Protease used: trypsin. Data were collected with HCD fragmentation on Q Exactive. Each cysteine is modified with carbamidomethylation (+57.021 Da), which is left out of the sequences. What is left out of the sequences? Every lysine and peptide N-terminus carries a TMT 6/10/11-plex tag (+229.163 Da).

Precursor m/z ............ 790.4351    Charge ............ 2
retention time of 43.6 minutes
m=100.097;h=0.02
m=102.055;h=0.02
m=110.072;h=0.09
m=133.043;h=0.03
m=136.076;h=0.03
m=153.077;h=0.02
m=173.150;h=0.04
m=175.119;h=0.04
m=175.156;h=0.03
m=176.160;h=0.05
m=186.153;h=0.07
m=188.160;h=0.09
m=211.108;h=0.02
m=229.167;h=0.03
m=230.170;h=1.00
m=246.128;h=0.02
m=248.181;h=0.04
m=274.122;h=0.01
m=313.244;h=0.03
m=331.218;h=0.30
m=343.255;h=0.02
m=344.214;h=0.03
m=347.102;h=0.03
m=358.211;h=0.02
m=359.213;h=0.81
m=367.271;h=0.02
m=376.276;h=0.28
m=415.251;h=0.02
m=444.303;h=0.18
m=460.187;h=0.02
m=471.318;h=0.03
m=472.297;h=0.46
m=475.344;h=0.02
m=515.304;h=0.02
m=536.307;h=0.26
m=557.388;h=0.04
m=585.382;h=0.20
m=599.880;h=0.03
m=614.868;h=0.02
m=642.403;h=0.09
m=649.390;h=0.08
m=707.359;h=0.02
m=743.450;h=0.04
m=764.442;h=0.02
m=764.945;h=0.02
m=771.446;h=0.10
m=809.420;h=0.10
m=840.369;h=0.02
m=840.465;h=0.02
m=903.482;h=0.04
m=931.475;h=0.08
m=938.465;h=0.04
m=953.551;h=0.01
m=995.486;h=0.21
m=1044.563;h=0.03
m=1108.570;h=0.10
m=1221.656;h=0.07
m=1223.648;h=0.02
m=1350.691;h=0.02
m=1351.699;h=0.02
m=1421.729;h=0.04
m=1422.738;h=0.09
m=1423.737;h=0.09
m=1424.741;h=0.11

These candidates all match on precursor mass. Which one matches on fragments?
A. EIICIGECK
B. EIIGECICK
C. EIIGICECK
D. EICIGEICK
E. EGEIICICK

Answer: B, EIIGECICK.

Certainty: 99%
Fragment assignments: whole tag (230.170); b1 (359.213); b2 (472.297); a1 (331.218); y1 (376.276); y2 (536.307); y6 (995.486); b3 (585.382); a2 (444.303); y7 (1108.570); b5 (771.446); y4 (809.420); b4 (642.403); y3 (649.390); b6 (931.475); y8 (1221.656); a6 (903.482); a3 (557.388); a5 (743.450); y5 (938.465); imm C(cam) (133.043); GEC internal (347.102); b7 (1044.563); imm E (102.055); IGEC internal (460.187); CI-CO internal (246.128); CI internal (274.122)